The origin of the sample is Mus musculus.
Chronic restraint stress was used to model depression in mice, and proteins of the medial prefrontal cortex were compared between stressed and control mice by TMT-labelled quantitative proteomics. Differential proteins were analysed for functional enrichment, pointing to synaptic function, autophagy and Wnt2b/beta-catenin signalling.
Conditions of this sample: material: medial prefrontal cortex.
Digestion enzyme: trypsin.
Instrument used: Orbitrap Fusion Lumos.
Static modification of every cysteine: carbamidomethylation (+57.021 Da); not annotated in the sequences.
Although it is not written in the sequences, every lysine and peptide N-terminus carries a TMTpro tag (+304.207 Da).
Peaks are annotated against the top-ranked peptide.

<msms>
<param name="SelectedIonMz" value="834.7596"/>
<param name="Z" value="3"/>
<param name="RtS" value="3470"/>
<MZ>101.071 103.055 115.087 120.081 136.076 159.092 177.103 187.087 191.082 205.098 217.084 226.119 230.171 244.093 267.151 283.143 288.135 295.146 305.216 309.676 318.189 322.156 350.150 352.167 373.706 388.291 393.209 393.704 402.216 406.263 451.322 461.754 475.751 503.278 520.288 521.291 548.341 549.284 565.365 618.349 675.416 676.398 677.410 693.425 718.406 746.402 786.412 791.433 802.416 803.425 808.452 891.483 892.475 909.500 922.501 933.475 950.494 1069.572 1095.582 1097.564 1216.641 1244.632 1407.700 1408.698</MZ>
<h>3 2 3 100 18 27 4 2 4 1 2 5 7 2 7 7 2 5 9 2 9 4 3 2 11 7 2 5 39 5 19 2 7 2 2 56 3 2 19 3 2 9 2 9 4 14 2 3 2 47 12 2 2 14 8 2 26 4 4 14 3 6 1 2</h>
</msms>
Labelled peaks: y1 +K at 451.32 | y2 +N at 565.37 | y3 +Q at 693.43 | y4 +D at 808.45 | y5 +T at 909.50 | y6 +W at 1095.58 | b1 +T at 406.26 | b2 +D at 521.29 | b3 +P at 618.35 | b4 +Q at 746.40 | b5 +G at 803.43 | b6 +F at 950.49 | b7 +F at 1097.56 | b8 +F at 1244.63 | b9 +Y at 1407.70 | y2-NH3 at 548.34 | y3-H2O at 675.42 | y3-NH3 at 676.40 | y5-H2O at 891.48 | y5-NH3 at 892.48 | b2-H2O at 503.28 | b6-NH3 at 933.48 | a4 at 718.41 | a6 at 922.50 | a7 at 1069.57 | a8 at 1216.64 | internal GF-CO at 177.10 | internal GF at 205.10 | internal TD at 217.08 | internal PQ at 226.12 | internal DQ at 244.09 | internal FF-CO at 267.15 | internal PQG at 283.14 | internal WT at 288.14 | internal FF at 295.15 | internal YW-CO at 322.16 | internal YW at 350.15 | internal GFF at 352.17 | immonium Q at 101.07 | immonium F at 120.08 | immonium Y at 136.08 | immonium W at 159.09 | tag ion at 305.22 | b9+i at 1408.70
Best hit: TDPQGFFFYWTDQNK
Estimated probability: 0.99
Modified residues: only the fixed ones
Molecular formula: C106[13C]14H166N22[15N]4O32
Mass error: +2.3 ppm
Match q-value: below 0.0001
Protein: 1-phosphatidylinositol 4,5-bisphosphate phosphodiesterase beta-1 (Plcb1, Q9Z1B3)
Residues: 45-59
Neutral mass: 2501.257 Da
Stretches of unproven order: none